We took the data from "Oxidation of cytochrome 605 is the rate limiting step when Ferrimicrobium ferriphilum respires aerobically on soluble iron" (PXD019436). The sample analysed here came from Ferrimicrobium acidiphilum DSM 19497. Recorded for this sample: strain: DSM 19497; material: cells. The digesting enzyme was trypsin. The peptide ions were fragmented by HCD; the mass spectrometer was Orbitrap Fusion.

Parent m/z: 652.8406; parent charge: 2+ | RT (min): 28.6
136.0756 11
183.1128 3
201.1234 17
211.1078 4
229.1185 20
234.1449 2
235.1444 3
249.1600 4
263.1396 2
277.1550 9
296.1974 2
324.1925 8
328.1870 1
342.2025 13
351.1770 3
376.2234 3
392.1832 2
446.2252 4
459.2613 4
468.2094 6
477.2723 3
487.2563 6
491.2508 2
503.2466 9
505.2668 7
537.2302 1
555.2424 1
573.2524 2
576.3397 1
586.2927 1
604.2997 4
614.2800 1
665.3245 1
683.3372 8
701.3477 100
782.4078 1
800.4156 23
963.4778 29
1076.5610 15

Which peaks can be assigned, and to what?
y(2)	234.1449
y(4)	446.2252
y(5)	503.2466
y(6)	604.2997
y(7)	701.3477
y(7) 2+	351.1770
y(8)	800.4156
y(9)	963.4778
y(10)	1076.5610
b(2)	229.1185
b(3)	342.2025
b(4)	505.2668
y(7)-H2O	683.3372
y(8)-H2O	782.4078
b(2)-H2O	211.1078
b(3)-H2O	324.1925
b(4)-H2O	487.2563
a(2)	201.1234
a(4)	477.2723
int. YV-CO	235.1444
int. IY-CO	249.1600
int. YV	263.1396
int. IY	277.1550
int. VIY	376.2234
int. PTGPD	468.2094
int. PTGPDS	555.2424
immonium Y	136.0756

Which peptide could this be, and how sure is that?
EVIYVPTGPDSK (almost certain)

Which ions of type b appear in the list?
b2, b3 and b4.

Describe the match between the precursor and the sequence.
Calc. m/z 652.8403, error +0.5 ppm.

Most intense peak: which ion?
At m/z 701.3477: y(7), corresponding to the last 7 residues (PTGPDSK), charge 1+.